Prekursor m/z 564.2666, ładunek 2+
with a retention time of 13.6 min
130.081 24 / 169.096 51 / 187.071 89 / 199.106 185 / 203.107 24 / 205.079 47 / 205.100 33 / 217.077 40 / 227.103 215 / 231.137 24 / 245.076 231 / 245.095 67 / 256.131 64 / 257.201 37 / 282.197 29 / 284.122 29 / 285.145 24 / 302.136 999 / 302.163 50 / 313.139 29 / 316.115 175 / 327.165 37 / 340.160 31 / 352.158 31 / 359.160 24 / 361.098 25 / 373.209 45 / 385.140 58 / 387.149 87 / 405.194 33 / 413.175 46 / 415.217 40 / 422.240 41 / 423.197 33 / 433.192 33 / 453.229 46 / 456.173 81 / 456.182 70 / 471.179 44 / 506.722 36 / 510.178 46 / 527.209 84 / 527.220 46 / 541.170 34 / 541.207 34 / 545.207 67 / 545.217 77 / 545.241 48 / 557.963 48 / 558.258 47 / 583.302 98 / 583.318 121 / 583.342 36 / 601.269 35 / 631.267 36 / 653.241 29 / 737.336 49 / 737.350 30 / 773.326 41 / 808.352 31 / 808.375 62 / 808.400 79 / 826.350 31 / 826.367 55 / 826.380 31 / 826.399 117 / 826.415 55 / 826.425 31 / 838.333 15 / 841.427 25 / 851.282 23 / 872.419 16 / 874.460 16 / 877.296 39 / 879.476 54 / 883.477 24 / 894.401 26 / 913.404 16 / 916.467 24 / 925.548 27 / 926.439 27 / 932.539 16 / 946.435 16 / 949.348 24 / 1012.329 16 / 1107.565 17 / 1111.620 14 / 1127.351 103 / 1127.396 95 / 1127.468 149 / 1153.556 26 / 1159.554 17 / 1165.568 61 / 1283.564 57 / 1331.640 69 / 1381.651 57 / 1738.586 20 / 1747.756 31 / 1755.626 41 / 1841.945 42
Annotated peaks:
| m/z | ion |
|---|---|
| 302.136 | y3 |
| 245.076 | b2 |
| 316.115 | b3 |
| 826.399 | b9 |
| 583.302 | y6 |
| 187.071 | y2-H2O |
| 387.149 | b4 |
| 527.209 | b6-H2O |
| 456.173 | b5-H2O |
| 545.217 | b6 |
| 808.375 | b9-H2O |
| 205.079 | y2 |
| 415.217 | y4 |
| 327.165 | internal ASAP |
| 284.122 | y3-H2O |
Candidate sequences:
1) DEAASAPAIPEG (high, 99%)
Modified residues: none
Chemical formula: C47H74N12O20
Monoisotopic mass: 1126.5142 Da
Cleavages seen: 7 of 11

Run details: This sample is of Homo sapiens origin. HLA-DQ-bound peptides were purified with an HLA-DQ-specific antibody from 16 HLA-homozygous B lymphoblastoid cell lines covering 14 frequent HLA-DQ molecules. The data were used to train and evaluate a peptide presentation predictor and to test whether trans-only HLA-DQ alpha/beta variants contribute to the HLA-DQ immunopeptidome. Each cell line's eluate was fractionated by reversed-phase HPLC, and each fraction was run separately. Recorded for this sample: run type: fraction series; strain: IHW09090; material: HLA-homozygous B lymphoblastoid cells; medium: RPMI with 15% fetal bovine serum and sodium pyruvate; extract: HLA-DQ-bound peptides (SPVL3 antibody affinity eluate); fraction: RP-HPLC fraction 17. No protease step here; the peptides were measured undigested. The mass spectrometer used for acquisition was TripleTOF 5600.